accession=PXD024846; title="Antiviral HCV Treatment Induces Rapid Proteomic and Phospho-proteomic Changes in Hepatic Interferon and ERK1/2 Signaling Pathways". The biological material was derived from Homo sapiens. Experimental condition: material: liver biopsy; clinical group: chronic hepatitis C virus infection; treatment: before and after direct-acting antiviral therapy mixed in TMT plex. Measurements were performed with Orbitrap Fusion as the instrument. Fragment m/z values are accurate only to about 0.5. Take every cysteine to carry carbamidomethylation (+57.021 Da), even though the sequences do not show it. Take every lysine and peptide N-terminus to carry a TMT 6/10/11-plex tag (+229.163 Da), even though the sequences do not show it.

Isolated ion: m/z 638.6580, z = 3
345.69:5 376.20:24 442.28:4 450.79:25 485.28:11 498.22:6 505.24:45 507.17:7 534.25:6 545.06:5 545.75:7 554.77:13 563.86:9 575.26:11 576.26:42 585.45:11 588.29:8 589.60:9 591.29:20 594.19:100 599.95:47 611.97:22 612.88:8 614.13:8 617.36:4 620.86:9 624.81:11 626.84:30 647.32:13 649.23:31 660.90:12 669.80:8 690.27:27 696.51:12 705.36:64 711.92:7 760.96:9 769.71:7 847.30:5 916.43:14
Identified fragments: 376.20 -> y1 +K, 576.26 -> y3 +AE, 690.27 -> y4 +N, 345.69 -> y4^2, 450.79 -> y6^2 +PL, 649.23 -> b5, 847.30 -> b7 +PT, 669.80 -> b11^2, 769.71 -> b13^2 +AE, 485.28 -> y7-98^2, 916.43 -> b8-98, 507.17 -> b9-98^2, 563.86 -> b10-98^2, 620.86 -> b11-98^2, 660.90 -> b11-18^2, 760.96 -> b13-18^2, 505.24 -> y2 or b3, 696.51 -> y11-18^2 or b12-18^2, 705.36 -> b12^2 or y11^2
Call: SSTGSPTS[Phospho]PLNAEK - very likely, 95%
Mods: phosphorylation on S8; Monoisotopic mass: 1912.9549 Da; Precursor error: -1.4 ppm; Cleavages seen: 6 of 13; Protein: Myosin light chain kinase, smooth muscle (MYLK, Q15746); Protein positions: 1772-1785; Observed mass: 1912.952 Da